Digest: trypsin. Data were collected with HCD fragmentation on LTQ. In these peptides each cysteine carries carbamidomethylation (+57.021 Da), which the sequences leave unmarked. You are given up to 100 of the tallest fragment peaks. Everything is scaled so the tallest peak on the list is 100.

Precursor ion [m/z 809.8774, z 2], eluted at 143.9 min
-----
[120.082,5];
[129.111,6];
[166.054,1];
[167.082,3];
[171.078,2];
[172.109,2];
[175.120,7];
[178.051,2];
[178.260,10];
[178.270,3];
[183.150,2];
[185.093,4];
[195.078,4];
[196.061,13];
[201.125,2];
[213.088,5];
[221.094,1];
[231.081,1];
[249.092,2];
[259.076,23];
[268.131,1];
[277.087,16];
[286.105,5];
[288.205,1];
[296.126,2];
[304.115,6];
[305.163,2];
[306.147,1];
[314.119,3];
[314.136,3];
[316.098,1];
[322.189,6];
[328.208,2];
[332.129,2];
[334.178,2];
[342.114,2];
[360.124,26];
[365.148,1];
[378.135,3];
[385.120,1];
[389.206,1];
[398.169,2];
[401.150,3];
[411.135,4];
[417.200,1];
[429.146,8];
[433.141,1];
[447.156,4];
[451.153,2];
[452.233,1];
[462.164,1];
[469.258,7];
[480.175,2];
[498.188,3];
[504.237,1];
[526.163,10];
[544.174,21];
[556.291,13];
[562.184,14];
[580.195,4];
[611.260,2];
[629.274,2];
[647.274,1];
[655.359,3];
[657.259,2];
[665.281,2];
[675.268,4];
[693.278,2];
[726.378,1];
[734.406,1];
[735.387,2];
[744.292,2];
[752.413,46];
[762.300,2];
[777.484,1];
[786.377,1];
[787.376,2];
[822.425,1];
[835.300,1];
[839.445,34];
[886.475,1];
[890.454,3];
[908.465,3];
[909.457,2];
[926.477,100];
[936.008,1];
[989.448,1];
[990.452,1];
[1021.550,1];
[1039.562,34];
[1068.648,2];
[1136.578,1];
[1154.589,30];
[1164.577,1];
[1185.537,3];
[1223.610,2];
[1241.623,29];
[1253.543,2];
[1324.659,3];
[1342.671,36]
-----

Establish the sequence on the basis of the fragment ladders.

The precursor is at m/z 809.8774, its charge is 2+, and its neutral mass is 1617.740 Da.

Starting from water plus a proton (19.018), the y series reads from the C-terminus:
y1 175.120: +156.102 = R
y2 322.189: +147.069 = F
y3 469.258: +147.069 = F
y4 556.291: +87.033 = S
y5 655.359: +99.068 = V
y6 752.413: +97.054 = P
y7 839.445: +87.032 = S
y8 926.477: +87.032 = S
y9 1039.562: +113.085 = L/I
y10 1154.589: +115.027 = D
y11 1241.623: +87.034 = S
y12 1342.671: +101.048 = T
The gap from the last y ion to the whole peptide (MH+) is 276.08, which corresponds to a gap that could be E + M(+15.99)

b series read N-terminus first; origin at a proton (1.007):
b2 277.087: +276.080 = a gap that could be E + M(+15.99)
b3 378.135: +101.048 = T
b5 580.195: +202.060 = a gap that could be A + M, or D + S
b6 693.278: +113.083 = L/I

Reading, N- to C-terminus: [gap 276.080]TSDLSSPVSFFR (unresolved stretches are given as masses). Leu and Ile weigh the same, so both are written L.

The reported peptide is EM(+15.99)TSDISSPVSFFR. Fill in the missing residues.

276.080 Da is EM(+15.99), whose residues add up to 276.078.
Peptide mass: 1617.734 Da (calculated).

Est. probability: 99%
Fragment annotation: 926.477: y8 | 752.413: y6 | 1342.671: y12 | 1039.562: y9 | 839.445: y7 | 1154.589: y10 | 1241.623: y11 | 360.124: b3-18 | 259.076: b2-18 | 277.087: b2 | 562.184: b5-18 | 556.291: y4 | 175.120: y1 | 469.258: y3 | 322.189: y2 | 304.115: int TSD | 213.088: b2-64 | 286.105: int TSD-18 | 120.082: Imm-F | 580.195: b5 | 447.156: b4-18 | 185.093: int SP | 675.268: b6-18 | 167.082: int SP-18 | 378.135: b3 | 655.359: y5 | 908.465: y8-18 | 314.136: b3-64 | 1324.659: y12-18 | 909.457: y8-17 | 1223.610: y11-18 | 735.387: y6-17 | 249.092: a2 | 693.278: b6 | 451.153: int M(+15.99)TSD | 762.300: b7-18 | 201.125: int IS | 665.281: a6 | 305.163: y2-17 | 334.178: int VSF | 1021.550: y9-18 | 822.425: y7-17 | 1136.578: y10-18 | 452.233: y3-17 | 417.200: int TSDI | 734.406: y6-18